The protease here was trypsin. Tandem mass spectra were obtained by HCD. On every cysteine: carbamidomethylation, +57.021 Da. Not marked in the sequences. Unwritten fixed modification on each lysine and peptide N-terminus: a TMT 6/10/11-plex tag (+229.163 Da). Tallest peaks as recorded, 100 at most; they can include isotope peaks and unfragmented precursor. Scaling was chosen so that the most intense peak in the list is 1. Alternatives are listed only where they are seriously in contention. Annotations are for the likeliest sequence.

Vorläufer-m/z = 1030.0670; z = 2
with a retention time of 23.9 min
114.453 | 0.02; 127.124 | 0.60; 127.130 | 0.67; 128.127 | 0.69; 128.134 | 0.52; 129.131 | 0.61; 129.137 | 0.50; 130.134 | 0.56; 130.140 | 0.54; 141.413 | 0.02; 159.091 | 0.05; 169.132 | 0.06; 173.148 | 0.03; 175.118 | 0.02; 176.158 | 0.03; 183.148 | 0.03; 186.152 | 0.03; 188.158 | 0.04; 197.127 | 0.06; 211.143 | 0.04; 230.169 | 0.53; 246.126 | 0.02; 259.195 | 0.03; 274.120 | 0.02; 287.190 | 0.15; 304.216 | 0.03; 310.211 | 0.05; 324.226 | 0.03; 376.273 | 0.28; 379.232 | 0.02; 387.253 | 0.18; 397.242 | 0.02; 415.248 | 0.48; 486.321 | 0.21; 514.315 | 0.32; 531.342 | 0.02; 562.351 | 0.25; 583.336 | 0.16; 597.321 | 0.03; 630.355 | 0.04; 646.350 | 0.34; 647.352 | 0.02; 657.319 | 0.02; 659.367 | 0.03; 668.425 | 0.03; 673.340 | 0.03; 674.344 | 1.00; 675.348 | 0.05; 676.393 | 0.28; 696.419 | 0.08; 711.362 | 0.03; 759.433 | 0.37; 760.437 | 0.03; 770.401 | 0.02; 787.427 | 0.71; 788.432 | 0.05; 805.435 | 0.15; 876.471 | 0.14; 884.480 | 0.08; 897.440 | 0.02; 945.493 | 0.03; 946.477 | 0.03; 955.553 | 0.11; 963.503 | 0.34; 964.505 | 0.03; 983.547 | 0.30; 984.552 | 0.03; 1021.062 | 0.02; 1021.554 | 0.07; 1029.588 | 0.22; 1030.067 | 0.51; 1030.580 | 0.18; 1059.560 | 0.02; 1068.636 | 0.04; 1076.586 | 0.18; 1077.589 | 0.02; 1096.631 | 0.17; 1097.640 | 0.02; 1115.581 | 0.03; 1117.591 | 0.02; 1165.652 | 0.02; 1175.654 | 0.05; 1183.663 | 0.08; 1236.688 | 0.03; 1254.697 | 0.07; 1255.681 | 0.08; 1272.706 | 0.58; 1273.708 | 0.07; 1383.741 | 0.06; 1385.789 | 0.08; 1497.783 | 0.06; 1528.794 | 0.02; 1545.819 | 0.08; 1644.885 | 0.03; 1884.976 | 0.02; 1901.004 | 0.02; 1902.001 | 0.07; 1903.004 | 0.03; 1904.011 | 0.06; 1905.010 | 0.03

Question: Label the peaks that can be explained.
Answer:
376.273: y1
562.351: y2
676.393: y3
805.435: y4
876.471: y5
963.503: y6
1076.586: y7
1175.654: y8
1272.706: y9
1385.789: y10
1545.819: y11
1644.885: y12
287.190: b1
415.248: b2
514.315: b3
674.344: b4
787.427: b5
884.480: b6
983.547: b7
1096.631: b8
1183.663: b9
1254.697: b10
1383.741: b11
1497.783: b12
659.367: y3-NH3
945.493: y6-H2O
946.477: y6-NH3
1059.560: y7-NH3
1255.681: y9-NH3
1528.794: y11-NH3
657.319: b4-NH3
770.401: b5-NH3
1165.652: b9-H2O
1236.688: b10-H2O
259.195: a1
387.253: a2
486.321: a3
646.350: a4
759.433: a5
955.553: a7
1068.636: a8
1021.062: precursor-H2O^2+
1021.554: precursor-NH3^2+
1030.067: precursor^2+
169.132: int(PV-CO)
183.148: int(LP-CO)
197.127: int(PV)
211.143: int(LP)
246.126: int(CL-CO)
274.120: int(CL)
310.211: int(LPV)
397.242: int(PVIS)
597.321: int(PVISAE)
159.091: Imm-W
230.169: tag ion
127.124: tag reporter
127.130: tag reporter
128.127: tag reporter
128.134: tag reporter
129.131: tag reporter
129.137: tag reporter
130.134: tag reporter
130.140: tag reporter
647.352: a4 13C
675.348: b4 13C
760.437: a5 13C
788.432: b5 13C
964.505: y6 13C
984.552: b7 13C
1077.589: y7 13C
1097.640: b8 13C
1273.708: y9 13C

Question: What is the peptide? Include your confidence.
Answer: GQVCLPVISAENWK
Probability: 99%

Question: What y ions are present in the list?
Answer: y1, y2, y3, y4, y5, y6, y7, y8, y9, y10, y11 and y12.

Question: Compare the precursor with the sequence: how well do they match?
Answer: Compared with the calculated m/z (1030.0742), the error amounts to -7.0 ppm.

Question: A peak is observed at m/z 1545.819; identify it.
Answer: Ion y11 is the peak at m/z 1545.819: the last 11 residues (CLPVISAENWK), charge 1+.